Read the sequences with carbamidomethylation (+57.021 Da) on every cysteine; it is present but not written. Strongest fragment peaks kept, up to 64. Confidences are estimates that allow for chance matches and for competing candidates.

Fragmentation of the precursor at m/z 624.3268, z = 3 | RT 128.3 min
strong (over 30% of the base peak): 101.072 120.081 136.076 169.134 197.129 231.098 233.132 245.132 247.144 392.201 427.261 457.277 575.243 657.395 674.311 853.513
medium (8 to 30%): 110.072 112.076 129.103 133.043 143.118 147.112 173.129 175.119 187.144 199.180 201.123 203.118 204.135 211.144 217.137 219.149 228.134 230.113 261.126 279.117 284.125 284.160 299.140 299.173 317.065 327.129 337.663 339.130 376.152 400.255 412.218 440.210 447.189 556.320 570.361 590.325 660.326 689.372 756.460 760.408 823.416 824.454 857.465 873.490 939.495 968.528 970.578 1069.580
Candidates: {"M(+15.99)LDAQVQTDPVSIGPVGK": "confident"}
Modified residues: oxidation on M1 | Formula: C80H135N21O28S | Monoisotopic mass: 1869.9506 Da | Backbone bonds with an ion: 15 of 17 | From protein: Breast carcinoma-amplified sequence 1 (BCAS1, O75363) | Position in protein: 565-582 | Order taken from the database: M1-L2, P15-V16
Explained peaks: 101.072: Q immonium, 129.103: y1-H2O, 147.112: y1, 197.129: b2-CH4SO, 204.135: y2, 233.132: a2, 261.126: b2, 284.160: internal-PVS, 299.173: internal-AQV, 376.152: b3, 400.255: y4, 427.261: y9(2+), 447.189: b4, 457.277: y5, 570.361: y6, 575.243: b5, 590.325: y12-H2O(2+), 657.395: y7, 674.311: b6, 756.460: y8, 853.513: y9, 968.528: y10, 1069.580: y11

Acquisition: The sample under study is from Homo sapiens. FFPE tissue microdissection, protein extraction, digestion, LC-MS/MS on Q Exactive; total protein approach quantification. Sample conditions: material: colorectal tissue, microdissected cells (FFPE); clinical group: normal mucosa. Digestion enzyme: trypsin. MS2 fragmentation method: HCD.